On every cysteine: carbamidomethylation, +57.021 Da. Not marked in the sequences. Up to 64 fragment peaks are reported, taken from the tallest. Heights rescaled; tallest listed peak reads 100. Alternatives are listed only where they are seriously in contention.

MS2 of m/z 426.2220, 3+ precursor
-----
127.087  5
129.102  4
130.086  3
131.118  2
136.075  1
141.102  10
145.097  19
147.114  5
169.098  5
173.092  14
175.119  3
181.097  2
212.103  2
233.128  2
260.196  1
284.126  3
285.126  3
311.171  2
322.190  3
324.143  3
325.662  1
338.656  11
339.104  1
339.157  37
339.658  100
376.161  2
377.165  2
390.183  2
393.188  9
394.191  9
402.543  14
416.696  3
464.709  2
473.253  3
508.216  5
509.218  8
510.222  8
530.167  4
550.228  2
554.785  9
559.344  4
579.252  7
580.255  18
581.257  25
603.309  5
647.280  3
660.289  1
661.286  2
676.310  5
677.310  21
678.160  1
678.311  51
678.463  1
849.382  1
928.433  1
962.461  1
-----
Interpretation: APYDRDPTTLK
Match probability: 90%
Other candidates: none close
Calculated mass: 1275.6459 Da
Error: -1.4 ppm
Share of listed intensity explained: 14%
Observed mass: 1275.644 Da
What each peak is: 147.114: y1, 260.196: y2, 559.344: y5, 473.253: y8(2+), 554.785: y9(2+), 603.309: y10(2+), 402.543: y10(3+), 169.098: b2, 129.102: y1-H2O, 130.086: y1-NH3, 141.102: a2, 136.075: imm Y

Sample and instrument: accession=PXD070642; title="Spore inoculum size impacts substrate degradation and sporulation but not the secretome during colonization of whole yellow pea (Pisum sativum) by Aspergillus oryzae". Species in the dataset: Lathyrus oleraceus and Aspergillus oryzae RIB40. Conditions of this sample: material: aqueous extract of colonized pea; time: 7 days; medium: whole yellow pea (solid-state fermentation). The protein sample was treated with trypsin for digestion. The instrument in this experiment was Orbitrap Exploris 480.